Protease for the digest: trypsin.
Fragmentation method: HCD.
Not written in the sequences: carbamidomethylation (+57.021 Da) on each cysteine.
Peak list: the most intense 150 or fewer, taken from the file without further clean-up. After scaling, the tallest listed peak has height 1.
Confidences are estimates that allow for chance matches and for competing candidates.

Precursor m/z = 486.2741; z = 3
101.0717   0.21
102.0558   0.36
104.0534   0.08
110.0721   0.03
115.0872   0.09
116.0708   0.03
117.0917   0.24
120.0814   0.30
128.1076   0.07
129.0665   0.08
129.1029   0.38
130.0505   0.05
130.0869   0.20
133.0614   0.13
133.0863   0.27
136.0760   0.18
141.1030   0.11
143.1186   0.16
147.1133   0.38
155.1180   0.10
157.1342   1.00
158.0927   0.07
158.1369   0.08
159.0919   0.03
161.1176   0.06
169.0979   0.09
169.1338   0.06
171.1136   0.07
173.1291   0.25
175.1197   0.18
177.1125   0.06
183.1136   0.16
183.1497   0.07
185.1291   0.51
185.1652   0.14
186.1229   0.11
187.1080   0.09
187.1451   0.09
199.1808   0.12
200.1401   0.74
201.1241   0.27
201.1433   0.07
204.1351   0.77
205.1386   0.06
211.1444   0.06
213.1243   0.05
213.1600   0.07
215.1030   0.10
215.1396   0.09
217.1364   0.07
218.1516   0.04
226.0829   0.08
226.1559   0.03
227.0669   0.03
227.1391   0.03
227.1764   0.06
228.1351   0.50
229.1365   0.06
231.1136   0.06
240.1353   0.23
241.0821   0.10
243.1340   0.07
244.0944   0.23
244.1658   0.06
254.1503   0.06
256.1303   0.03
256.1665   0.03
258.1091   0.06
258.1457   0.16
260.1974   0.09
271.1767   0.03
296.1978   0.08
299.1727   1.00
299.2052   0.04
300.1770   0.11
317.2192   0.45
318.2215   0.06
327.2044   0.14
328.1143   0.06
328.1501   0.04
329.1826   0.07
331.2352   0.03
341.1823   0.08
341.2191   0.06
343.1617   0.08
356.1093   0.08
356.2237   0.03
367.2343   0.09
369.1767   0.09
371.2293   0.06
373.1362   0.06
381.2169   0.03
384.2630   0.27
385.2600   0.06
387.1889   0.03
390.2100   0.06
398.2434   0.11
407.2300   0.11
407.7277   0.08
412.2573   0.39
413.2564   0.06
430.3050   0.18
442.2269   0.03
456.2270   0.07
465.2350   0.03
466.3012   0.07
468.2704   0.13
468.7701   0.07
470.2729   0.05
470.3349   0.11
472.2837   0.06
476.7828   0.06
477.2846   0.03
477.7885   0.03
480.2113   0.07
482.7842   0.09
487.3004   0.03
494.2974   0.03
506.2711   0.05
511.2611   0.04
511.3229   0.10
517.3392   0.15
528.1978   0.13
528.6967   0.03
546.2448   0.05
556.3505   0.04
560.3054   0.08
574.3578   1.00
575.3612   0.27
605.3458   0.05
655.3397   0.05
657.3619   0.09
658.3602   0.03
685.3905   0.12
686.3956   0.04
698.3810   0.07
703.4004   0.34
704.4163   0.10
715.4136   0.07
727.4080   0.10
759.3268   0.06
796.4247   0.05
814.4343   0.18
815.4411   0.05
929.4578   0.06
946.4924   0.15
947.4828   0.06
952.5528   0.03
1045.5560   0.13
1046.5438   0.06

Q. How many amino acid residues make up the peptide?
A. It contains 14 residues.

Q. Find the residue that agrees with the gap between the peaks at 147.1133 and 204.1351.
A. That is a gap of 57.0218, so it matches glycine (G) (residue mass 57.0215).

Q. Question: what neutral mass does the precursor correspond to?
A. (m/z − 1.00728) × 3 = 1455.800 Da.

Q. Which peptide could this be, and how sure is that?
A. ALNIVDQEGSLLGK
Reliability: almost certain, 99%

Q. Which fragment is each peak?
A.
101.0717: immonium Q
102.0558: immonium E
129.1029: y1-18
130.0869: y1-17
143.1186: int. LG-28
147.1133: y1
157.1342: a2
158.1369: a2 13C
171.1136: int. LG
173.1291: int. SL-28
183.1136: int. SL-18
185.1291: b2
185.1652: int. IV-28
186.1229: y2-18
187.1080: y2-17
199.1808: int. LL-28
200.1401: int. LN-28
201.1241: int. SL
201.1433: int. LN-28 13C
204.1351: y2
205.1386: y2 13C
213.1600: int. IV
215.1030: int. VD
227.1764: int. LL
228.1351: int. LN
229.1365: int. LN 13C
240.1353: int. GSL-18
244.0944: int. DQ
258.1091: int. QE
258.1457: int. GSL
271.1767: a3
299.1727: b3
300.1770: b3 13C
317.2192: y3
318.2215: y3 13C
327.2044: int. NIV
341.2191: int. LNI
343.1617: int. VDQ
371.2293: int. GSLL
373.1362: int. DQE
384.2630: a4
387.1889: int. EGSL
407.2300: y8-18^2+
407.7277: y8-18^2+ 13C
412.2573: b4
413.2564: b4 13C
430.3050: y4
465.2350: y9-17^2+
494.2974: b5-17
511.3229: b5
517.3392: y5
556.3505: y6-18
574.3578: y6
575.3612: y6 13C
685.3905: y7-18
686.3956: y7-18 13C
703.4004: y7
814.4343: y8-17
815.4411: y8-17 13C
929.4578: y9-17
946.4924: y9
1045.5560: y10

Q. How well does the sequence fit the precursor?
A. The calculated m/z is 486.2717, so the error is +4.9 ppm.

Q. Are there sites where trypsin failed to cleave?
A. None present.

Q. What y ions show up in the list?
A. y1, y2, y3, y4, y5, y6, y7, y9 and y10.